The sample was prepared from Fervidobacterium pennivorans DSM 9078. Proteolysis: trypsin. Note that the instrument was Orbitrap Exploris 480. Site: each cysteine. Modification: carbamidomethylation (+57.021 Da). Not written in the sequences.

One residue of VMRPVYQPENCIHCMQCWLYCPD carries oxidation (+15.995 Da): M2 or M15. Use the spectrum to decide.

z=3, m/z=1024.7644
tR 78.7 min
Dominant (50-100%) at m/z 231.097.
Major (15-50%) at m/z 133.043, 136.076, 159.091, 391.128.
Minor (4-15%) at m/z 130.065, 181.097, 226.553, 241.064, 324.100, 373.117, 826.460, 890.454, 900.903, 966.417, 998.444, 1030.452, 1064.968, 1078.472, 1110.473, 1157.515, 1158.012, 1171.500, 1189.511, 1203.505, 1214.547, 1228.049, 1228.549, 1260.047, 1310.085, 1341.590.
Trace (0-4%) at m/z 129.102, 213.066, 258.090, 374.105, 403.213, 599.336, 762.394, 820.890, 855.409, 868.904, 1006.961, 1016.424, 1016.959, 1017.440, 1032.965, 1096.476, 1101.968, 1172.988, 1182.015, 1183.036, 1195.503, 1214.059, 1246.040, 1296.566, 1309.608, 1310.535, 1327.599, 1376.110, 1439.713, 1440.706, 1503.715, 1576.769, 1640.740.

A fit to b7 at 890.454, b14(2+) at 900.903 and b12 at 1503.715 is obtained with M2 and not with M15. The site is M2, and the peptide is written VM[+15.9949]RPVYQPENCIHCMQCWLYCPD.

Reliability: 99%
Marked peaks: [(231.097, "y2"), (391.128, "y3"), (403.213, "b3"), (599.336, "b5"), (762.394, "b6"), (890.454, "b7"), (1503.715, "b12"), (1640.740, "b13"), (820.890, "b13(2+)"), (900.903, "b14(2+)"), (966.417, "b15(2+)"), (1030.452, "b16(2+)"), (1110.473, "b17(2+)"), (1203.505, "b18(2+)"), (1260.047, "b19(2+)"), (1341.590, "b20(2+)"), (373.117, "y3-H2O"), (826.460, "b7-CH4SO"), (1439.713, "b12-CH4SO"), (1576.769, "b13-CH4SO"), (1101.968, "b17-NH3(2+)"), (258.090, "int CP"), (324.100, "int YC"), (133.043, "immonium C(cam)"), (136.076, "immonium Y"), (159.091, "immonium W"), (1440.706, "b12-CH4SO M+1")]